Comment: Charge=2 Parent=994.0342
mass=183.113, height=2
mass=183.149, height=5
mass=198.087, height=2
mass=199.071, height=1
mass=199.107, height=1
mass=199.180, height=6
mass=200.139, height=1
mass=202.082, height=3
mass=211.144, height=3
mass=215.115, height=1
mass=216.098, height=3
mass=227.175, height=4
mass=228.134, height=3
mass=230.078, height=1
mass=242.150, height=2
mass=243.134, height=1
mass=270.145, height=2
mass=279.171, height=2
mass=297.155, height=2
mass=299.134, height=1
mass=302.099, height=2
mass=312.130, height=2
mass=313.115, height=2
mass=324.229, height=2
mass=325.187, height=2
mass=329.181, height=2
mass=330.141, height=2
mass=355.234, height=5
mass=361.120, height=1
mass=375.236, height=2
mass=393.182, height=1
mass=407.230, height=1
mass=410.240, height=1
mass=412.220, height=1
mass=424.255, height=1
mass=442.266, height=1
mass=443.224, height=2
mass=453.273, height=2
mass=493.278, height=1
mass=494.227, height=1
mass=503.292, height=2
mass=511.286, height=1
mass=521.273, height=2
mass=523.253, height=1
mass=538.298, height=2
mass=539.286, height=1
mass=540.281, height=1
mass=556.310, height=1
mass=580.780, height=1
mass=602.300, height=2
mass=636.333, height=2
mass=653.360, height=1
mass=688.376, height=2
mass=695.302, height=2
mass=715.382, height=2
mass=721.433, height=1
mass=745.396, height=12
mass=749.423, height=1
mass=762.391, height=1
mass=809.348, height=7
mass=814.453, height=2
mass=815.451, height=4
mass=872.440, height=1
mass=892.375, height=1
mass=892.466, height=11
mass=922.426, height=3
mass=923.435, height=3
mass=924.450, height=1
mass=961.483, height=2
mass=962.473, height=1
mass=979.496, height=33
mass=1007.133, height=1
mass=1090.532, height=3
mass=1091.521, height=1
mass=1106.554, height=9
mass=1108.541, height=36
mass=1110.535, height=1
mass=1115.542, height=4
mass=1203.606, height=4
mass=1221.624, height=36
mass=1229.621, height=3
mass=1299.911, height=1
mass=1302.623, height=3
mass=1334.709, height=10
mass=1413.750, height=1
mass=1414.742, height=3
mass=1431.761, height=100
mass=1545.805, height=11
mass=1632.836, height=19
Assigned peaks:
- y3 +TVR, 375.24
- y4 +Q, 503.29
- y6 +NA, 688.38
- y7 +G, 745.40
- y8 +F, 892.47
- y9 +S, 979.50
- y10 +E, 1108.54
- y11 +L, 1221.62
- y12 +I, 1334.71
- y13 +P, 1431.76
- y14 +N, 1545.81
- y15 +S, 1632.84
- b2 +IL, 227.18
- b3 +Q, 355.23
- b4 +S, 442.27
- b5 +N, 556.31
- b6 +P, 653.36
- b13, 1413.75
- y9-H2O, 961.48
- y9-NH3, 962.47
- y10-H2O, 1090.53
- y10-NH3, 1091.52
- y11-H2O, 1203.61
- y13-NH3, 1414.74
- y16-NH3(2+), 872.44
- b4-H2O, 424.26
- b5-H2O, 538.30
- b5-NH3, 539.29
- b6-NH3, 636.33
- b7-NH3, 749.42
- a2, 199.18
- int. PI-CO, 183.15
- int. QS-H2O, 198.09
- int. SN, 202.08
- int. PI, 211.14
- int. QS, 216.10
- int. LQ, 242.15
- int. LE, 243.13
- int. SNP, 299.13
- int. QSN-H2O, 312.13
- int. PIL, 324.23
- int. NPI, 325.19
- int. LQS, 329.18
- int. QSN, 330.14
- int. SNPI, 412.22
- int. LQSN, 443.22
- int. PILE, 453.27
Ranking:
#1 ILQSNPILESFGNAQTVR	confident
Mods: none; Theoretical neutral mass: 1986.0534 Da; Precursor error: +0.2 ppm; Backbone bonds with an ion: 14 of 17; Species: Saccharomyces cerevisiae; Precursor neutral mass: 1986.054 Da

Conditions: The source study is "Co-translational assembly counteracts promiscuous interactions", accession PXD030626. The sample is from Saccharomyces cerevisiae. Sample conditions: material: affinity pull-down eluate. Peptides were produced with trypsin as the protease. Data acquired on Orbitrap Fusion Lumos. These are deconvoluted peaks, so an ion of higher charge, the precursor included, can appear at its 1+ m/z.